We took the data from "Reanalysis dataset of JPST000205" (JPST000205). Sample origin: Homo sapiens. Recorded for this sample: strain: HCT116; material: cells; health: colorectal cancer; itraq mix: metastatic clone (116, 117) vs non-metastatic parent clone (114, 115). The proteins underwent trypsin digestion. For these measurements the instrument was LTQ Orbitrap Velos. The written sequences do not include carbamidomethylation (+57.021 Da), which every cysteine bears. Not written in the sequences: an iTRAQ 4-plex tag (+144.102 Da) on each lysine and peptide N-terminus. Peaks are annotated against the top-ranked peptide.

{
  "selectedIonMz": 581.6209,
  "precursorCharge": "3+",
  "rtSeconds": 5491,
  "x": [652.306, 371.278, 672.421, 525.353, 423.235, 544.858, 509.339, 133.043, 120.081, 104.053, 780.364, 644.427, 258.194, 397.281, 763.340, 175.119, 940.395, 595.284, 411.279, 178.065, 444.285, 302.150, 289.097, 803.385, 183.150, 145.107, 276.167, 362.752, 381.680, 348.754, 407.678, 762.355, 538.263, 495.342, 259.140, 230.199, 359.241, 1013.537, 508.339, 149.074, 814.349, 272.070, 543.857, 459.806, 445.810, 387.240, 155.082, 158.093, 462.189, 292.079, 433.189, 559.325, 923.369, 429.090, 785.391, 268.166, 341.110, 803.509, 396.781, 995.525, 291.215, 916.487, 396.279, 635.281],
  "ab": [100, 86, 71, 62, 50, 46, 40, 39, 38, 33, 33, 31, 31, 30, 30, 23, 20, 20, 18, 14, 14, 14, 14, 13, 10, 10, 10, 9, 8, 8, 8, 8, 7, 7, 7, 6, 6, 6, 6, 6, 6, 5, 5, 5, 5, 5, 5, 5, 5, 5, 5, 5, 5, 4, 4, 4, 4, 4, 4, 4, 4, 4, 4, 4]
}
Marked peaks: 652.31 y_6; 371.28 b_2; 672.42 b_5; 525.35 b_4; 423.24 y_3; 133.04 imm. C(cam); 120.08 imm. F; 104.05 imm. M; 780.36 y_7; 644.43 a_5; 258.19 b_1; 763.34 y_7-NH3; 175.12 y_1; 940.40 y_8; 595.28 y_5; 302.15 internal PGF; 289.10 internal CQ; 276.17 y_2; 381.68 y_7-H2O(2+); 762.36 y_7-H2O; 538.26 y_4; 259.14 y_2-NH3; 230.20 a_1; 155.08 internal PG; 158.09 y_1-NH3; 462.19 y_8-NH3(2+); 292.08 internal MC; 433.19 internal PGFM; 923.37 y_8-NH3; 268.17 internal IPG; 635.28 y_6-NH3
Shortlist:
  IIPGFMCQGGDFTR, probability 99%
Modified residues: only the fixed ones; Chemical formula: C74[13C]3H119N20[15N]O21S2; Calculated monoisotopic mass: 1741.8402 Da; Mass error: +0.4 ppm; Backbone bonds with an ion: 12 of 13; Measured neutral mass: 1741.841 Da; Order taken from the database: P3-G4